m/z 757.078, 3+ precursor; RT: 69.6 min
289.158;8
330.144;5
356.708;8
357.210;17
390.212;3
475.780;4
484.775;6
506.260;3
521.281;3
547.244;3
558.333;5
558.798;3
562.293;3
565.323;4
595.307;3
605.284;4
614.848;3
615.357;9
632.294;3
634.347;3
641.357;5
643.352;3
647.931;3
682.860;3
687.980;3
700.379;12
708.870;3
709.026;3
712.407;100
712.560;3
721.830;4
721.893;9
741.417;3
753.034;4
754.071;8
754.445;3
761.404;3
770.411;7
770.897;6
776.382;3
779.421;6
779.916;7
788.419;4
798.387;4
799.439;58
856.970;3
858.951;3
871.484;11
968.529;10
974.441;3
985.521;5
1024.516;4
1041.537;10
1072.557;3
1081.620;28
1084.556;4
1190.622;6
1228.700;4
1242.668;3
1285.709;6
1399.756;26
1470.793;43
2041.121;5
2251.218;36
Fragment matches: 289.158: y2 +NR, 558.333: y5 +GVL, 615.357: y6 +G, 712.407: y7 +P, 356.708: y7²⁺, 799.439: y8 +S, 1041.537: y11 +GNA, 521.281: y11²⁺, 2041.121: y21, 968.529: b10, 484.775: b10²⁺, 1081.620: b11 +L, 1228.700: b12 +F, 614.848: b12²⁺, 1285.709: b13 +G, 643.352: b13²⁺, 1399.756: b14 +N, 700.379: b14²⁺, 1470.793: b15 +A, 779.421: b16²⁺ +S, 1024.516: y11-NH3, 634.347: b13-H2O²⁺, 770.411: b16-H2O²⁺, 770.897: b16-NH3²⁺
Best candidate: VEVLKGPSSALFGNASPGGVLNR
Match confidence: very strong, 99%
Monoisotopic mass: 2268.2226 Da; Explained intensity: 65%; Measured neutral mass: 2268.212 Da

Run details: Source organism: Flavobacterium johnsoniae. Sample conditions: medium: CYE medium. The proteins underwent trypsin digestion. The mass spectrometer used for acquisition was timsTOF Pro.